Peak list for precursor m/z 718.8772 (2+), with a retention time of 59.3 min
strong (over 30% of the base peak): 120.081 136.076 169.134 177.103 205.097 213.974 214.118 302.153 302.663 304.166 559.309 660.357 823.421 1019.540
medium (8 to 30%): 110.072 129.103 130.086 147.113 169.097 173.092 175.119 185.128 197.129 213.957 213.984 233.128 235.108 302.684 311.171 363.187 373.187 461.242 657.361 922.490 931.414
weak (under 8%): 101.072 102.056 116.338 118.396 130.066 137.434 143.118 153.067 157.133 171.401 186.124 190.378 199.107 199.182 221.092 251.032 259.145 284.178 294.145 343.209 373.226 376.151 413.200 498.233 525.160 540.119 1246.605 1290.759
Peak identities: y1+ +K (147.113) | y3+ +TD (363.187) | y5+ +PV (559.309) | y6+ +T (660.357) | y7+ +Y (823.421) | y8+ +V (922.490) | y9+ +P (1019.540) | b2+ +GF (205.097) | b3+ +V (304.166) | y1-H2O+ (129.103) | y1-NH3+ (130.086) | b5-NH3+ (498.233) | a2+ (177.103) | internal-PV-CO (169.134) | internal-VN-CO (186.124) | internal-PV (197.129) | internal-TP (199.107) | internal-VN (214.118) | internal-VNP (311.171) | internal-PVTD (413.200) | internal-PVYT (461.242) | internal-PVYTPV (657.361) | imm. F (120.081) | imm. Y (136.076)
Best hit: GFVNPVYTPVTDK
How sure: 0.99
Calculated mass: 1435.7347 Da | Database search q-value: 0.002

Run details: Conditions of this sample: organism: mouse gut metagenome; material: faeces. The digest was prepared with trypsin. Note that the data were acquired on Q Exactive HF with HCD fragmentation.